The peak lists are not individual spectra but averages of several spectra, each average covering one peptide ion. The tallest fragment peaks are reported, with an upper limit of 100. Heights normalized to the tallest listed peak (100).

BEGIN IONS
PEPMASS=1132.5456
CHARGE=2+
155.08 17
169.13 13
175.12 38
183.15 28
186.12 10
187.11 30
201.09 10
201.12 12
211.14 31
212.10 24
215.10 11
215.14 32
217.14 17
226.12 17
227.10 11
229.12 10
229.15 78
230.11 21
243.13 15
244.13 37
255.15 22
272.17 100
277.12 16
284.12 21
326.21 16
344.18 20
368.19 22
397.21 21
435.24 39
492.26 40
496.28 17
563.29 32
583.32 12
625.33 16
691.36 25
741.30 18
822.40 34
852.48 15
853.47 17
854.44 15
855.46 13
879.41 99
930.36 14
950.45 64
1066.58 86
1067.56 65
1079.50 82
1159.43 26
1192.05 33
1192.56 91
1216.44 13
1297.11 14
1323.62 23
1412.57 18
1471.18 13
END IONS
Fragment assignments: 175.12 y1 +R; 272.17 y2 +P; 435.24 y3 +Y; 492.26 y4 +G; 563.29 y5 +A; 691.36 y6 +Q; 822.40 y7 +M; 879.41 y8 +G; 950.45 y9 +A; 1079.50 y10 +E; 155.08 b2 +PG; 368.19 b4 +VN; 854.44 b8; 255.15 y2-NH3; 183.15 int(PL-CO); 201.09 int(EA); 211.14 int(PL); 212.10 int(NP); 215.14 int(IE-CO); 243.13 int(IE); 277.12 int(FE)
Suggested sequence: PGVNPLFEAM(+15.99)IEAGMQAGYPR - 98%
PTMs: oxidation on M10
Chemical formula: C100H154N26O30S2
Bonds covered: 13 of 20
Order not shown by the fragments: P1-G2, V3-N4, P5-E8, A9-I11

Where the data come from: Sample organism: Escherichia coli. Fragmentation technique: HCD.